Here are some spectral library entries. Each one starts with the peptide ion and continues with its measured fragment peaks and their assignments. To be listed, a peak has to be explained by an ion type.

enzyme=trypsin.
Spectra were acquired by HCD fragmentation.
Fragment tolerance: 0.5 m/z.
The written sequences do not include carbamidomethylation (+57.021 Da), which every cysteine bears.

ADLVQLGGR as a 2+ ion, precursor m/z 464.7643
> peak 159.12 11 a2
> peak 175.19 23 y1
> peak 187.08 19 b2
> peak 215.20 14 y2-NH3
> peak 289.27 28 y3
> peak 300.23 51 b3
> peak 399.32 8 b4
> peak 402.37 56 y4
> peak 530.42 100 y5
> peak 531.47 11 y5 13C
> peak 629.53 69 y6
> peak 630.50 8 y6 13C
> peak 742.59 20 y7
> peak 857.58 6 y8
Confidence: almost certain